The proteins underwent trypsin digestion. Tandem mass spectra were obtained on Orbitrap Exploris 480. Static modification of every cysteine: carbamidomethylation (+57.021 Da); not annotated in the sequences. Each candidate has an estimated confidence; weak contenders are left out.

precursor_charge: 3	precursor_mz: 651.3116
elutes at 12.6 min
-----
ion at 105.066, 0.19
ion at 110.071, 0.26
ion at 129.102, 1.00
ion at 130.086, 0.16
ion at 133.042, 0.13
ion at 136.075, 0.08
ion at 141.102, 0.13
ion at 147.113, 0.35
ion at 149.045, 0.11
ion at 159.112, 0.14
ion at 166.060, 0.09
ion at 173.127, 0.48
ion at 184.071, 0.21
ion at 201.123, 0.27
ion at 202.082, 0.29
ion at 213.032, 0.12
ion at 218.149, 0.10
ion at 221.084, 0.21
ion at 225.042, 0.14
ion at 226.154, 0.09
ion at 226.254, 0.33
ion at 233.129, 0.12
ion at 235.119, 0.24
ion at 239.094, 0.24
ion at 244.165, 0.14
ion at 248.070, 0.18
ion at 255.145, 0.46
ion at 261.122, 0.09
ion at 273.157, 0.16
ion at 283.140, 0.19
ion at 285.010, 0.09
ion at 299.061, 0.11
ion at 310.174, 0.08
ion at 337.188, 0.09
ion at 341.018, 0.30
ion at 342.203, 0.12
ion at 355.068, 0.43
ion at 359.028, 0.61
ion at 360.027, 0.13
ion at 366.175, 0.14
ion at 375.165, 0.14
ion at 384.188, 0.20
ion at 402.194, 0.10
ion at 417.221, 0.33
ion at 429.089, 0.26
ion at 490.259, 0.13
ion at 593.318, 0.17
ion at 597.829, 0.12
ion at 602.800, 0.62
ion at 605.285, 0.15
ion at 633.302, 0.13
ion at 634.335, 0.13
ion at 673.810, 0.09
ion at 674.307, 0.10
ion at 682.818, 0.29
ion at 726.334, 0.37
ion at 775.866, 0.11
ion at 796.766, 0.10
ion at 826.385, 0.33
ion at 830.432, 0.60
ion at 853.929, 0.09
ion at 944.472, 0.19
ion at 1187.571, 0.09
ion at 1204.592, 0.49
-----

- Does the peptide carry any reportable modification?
  No modification to report.

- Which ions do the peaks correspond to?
  129.102,y1-H2O
130.086,y1-NH3
133.042,imm(C(cam))
136.075,imm(Y)
147.113,y1
184.071,b3-H2O
201.123,y2-NH3
202.082,b3
218.149,y2
283.140,b4-H2O
375.165,int PYN
384.188,b5-H2O
402.194,b5
490.259,y5
602.800,y11^2
605.285,y6
673.810,y12-H2O^2
674.307,y12-NH3^2
682.818,y12^2
726.334,y13^2
775.866,y14^2
826.385,y15^2
830.432,y8
944.472,y9
1187.571,y11-NH3
1204.592,y11

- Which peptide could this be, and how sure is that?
  GGSVTVSCPYNPKDANSAK
Conf.: high
Lower-ranked matches: none

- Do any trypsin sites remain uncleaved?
  1 (after K13).

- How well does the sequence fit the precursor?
  Theory gives m/z 651.3108; the error is then +1.2 ppm.

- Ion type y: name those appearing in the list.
  y1, y2, y5, y6, y8, y9, y11, y12, y13, y14 and y15.

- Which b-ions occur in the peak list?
  b3 and b5.